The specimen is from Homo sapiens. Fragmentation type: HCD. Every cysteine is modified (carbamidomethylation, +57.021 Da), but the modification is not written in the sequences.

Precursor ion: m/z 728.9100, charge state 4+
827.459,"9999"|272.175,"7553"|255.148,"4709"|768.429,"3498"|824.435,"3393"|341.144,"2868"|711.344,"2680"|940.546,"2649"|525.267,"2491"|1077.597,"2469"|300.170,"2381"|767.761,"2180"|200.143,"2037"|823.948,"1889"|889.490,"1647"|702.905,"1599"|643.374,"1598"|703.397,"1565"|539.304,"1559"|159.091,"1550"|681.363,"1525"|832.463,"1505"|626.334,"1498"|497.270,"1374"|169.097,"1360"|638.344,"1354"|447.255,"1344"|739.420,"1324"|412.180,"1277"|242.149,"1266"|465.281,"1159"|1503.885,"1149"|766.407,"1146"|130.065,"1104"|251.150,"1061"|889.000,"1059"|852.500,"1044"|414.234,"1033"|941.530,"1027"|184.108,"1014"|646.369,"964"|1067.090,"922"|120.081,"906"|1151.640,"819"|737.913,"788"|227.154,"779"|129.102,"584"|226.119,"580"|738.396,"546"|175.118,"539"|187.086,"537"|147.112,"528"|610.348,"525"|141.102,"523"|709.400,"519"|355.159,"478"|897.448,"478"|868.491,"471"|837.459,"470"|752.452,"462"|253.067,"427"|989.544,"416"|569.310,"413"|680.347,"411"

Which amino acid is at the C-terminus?
That is lysine (K).

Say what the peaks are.
* 827.459 = y8
* 768.429 = y14 2+
* 341.144 = internal PAGD
* 940.546 = y9
* 525.267 = internal PAGDAL
* 1077.597 = y10
* 767.761 = y22 3+
* 823.948 = y15-NH3 2+
* 702.905 = y13 2+
* 643.374 = y6
* 539.304 = y10 2+
* 159.091 = imm. W
* 832.463 = y15 2+
* 497.270 = internal PVTAQ
* 447.255 = y4
* 412.180 = internal PAGDA
* 465.281 = internal ITIH
* 889.000 = y16 2+
* 414.234 = y8 2+
* 646.369 = y12 2+
* 1067.090 = y20 2+
* 129.102 = y1-H2O
* 226.119 = internal PAG
* 147.112 = y1

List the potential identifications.
RRWLPAGDALLQMITIHLPSPVTAQK
P(correct): 99%
Other candidates: nothing close

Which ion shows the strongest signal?
m/z 827.459 is labelled y8, which refers to the last 8 residues (PSPVTAQK), charge 1+.

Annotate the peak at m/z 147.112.
mz=147.112; ion=y1; description=the last residue (K), charge 1+

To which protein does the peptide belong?
Elongation factor 2 (EEF2, P13639), residues 341 to 366.